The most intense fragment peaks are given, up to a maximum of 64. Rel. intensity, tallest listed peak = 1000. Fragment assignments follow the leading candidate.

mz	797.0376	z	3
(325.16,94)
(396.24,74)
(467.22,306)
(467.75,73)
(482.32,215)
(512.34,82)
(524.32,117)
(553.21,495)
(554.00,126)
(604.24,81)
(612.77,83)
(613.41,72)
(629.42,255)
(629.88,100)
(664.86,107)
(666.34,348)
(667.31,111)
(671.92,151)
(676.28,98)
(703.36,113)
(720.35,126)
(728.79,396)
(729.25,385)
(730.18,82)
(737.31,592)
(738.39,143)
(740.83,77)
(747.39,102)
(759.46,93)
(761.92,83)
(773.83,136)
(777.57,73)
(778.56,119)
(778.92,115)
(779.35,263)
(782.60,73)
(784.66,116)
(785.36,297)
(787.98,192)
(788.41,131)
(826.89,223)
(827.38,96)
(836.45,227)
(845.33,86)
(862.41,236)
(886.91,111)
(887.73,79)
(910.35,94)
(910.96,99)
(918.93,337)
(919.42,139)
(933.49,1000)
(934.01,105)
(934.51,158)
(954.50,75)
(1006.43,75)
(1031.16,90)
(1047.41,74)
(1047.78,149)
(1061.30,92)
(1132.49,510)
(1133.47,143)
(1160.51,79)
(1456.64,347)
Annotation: y8 2+ = 467.22, y3 = 482.32, y9 2+ = 524.32, y4 = 553.21, b6-NH3 = 613.41, y11 2+ = 629.42, y12 2+ = 664.86, y5 = 666.34, y5 13C = 667.31, b12 2+ = 671.92, b13 2+ = 728.79, y6 = 737.31, y6 13C = 738.39, b14 2+ = 777.57, b15 2+ = 826.89, y7 = 836.45, b16 2+ = 862.41, b17 2+ = 918.93, y8 = 933.49, b18 2+ = 954.50, y9 = 1047.41, b10 = 1132.49, b10 13C = 1133.47, y10 = 1160.51, b13 = 1456.64
Peptide candidates:
  GQELSDHYMAPLNPVALAC(+57.02)M(+15.99)R - firm, 99%
Theoretical neutral mass: 2388.1025 Da | Error: -4.8 ppm | Cleavages seen: 10 of 20 | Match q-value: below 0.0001

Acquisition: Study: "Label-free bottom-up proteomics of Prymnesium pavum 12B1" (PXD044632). Sample: Prymnesium parvum. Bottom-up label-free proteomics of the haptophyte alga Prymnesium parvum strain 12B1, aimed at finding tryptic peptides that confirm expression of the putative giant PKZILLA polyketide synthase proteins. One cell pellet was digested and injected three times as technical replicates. Sample conditions: strain: 12B1; material: lyophilized cell pellet; extract: tryptic peptides (urea/SDS lysate). Digestion enzyme: trypsin. Precursors were fragmented using CID; instrument: Orbitrap Fusion. Expect fragment mass errors of up to 0.5 m/z.